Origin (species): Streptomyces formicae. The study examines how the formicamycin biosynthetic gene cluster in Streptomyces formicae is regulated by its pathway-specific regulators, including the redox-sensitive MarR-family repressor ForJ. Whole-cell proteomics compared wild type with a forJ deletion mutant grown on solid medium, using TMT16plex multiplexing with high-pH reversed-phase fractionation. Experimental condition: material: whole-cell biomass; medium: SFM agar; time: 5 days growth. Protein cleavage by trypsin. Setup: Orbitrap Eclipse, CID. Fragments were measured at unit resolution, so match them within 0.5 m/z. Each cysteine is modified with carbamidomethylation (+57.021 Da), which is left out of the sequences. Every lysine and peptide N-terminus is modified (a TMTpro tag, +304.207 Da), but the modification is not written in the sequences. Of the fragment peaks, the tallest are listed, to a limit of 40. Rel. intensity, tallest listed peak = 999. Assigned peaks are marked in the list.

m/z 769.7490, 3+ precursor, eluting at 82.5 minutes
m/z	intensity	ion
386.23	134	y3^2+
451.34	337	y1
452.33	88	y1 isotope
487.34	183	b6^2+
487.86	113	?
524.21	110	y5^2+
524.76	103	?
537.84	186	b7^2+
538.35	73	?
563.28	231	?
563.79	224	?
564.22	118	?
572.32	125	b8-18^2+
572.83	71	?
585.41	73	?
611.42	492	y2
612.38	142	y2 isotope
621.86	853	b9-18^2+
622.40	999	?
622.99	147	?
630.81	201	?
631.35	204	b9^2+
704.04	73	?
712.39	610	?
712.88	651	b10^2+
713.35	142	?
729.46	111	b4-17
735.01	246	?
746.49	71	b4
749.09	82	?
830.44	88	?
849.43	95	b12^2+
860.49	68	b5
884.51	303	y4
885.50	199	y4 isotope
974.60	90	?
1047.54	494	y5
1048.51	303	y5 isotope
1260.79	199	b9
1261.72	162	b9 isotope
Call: VQDVNLTSVYLCCK [99%]
Modified residues: only the fixed ones; Monoisotopic mass: 2306.2260 Da; Precursor mass error: -0.3 ppm; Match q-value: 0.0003; Organism: Streptomyces formicae; Order not shown by the fragments: V1-V4, S8-V9